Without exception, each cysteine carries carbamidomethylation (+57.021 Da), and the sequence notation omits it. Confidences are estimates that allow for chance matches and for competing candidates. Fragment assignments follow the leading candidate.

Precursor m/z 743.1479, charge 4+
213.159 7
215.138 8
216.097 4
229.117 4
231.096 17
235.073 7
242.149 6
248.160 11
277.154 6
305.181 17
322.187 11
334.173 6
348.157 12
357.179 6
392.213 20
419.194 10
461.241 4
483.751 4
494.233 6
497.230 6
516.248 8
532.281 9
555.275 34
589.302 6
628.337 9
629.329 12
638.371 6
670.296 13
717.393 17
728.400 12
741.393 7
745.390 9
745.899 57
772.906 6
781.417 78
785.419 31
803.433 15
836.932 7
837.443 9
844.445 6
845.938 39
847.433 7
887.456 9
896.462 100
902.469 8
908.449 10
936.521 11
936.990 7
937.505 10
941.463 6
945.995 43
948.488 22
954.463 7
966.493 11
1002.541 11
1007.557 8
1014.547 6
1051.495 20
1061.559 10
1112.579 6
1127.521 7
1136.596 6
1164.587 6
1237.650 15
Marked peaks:
248.160,y2 +TK
305.181,y3 +G
392.213,y4 +S
555.275,y5 +Y
670.296,y6 +D
1051.495,y10
1164.587,y11 +L
717.393,y13²⁺ +IR
745.899,y14²⁺ +G
781.417,y15²⁺ +A
845.938,y16²⁺ +E
896.462,y17²⁺ +T
945.995,y18²⁺ +V
1002.541,y19²⁺ +L
1112.579,y21²⁺ +GY
803.433,b8
966.493,b9 +Y
772.906,y15-NH3²⁺
836.932,y16-H2O²⁺
887.456,y17-H2O²⁺
936.990,y18-H2O²⁺
629.329,b6-H2O
728.400,b7-H2O
785.419,b8-H2O
948.488,b9-H2O
1061.559,b10-H2O
213.159,int LV
229.117,int ID
231.096,int TE
242.149,int AGI
277.154,int YL
334.173,int GYL
348.157,int M[+31.9898]LA
497.230,int PGNID
Peptide: ISM[+31.9898]LAVVGYLVTEAGIRLPGNIDYSGTK [leaning]
Precursor neutral mass: 2968.562 Da

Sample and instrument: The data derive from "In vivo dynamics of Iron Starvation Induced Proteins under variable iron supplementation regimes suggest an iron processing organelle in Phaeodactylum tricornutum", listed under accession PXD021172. Material from Phaeodactylum tricornutum was analysed. Recorded for this sample: material: cells. Proteins were digested with trypsin. Data acquired on Q Exactive Plus.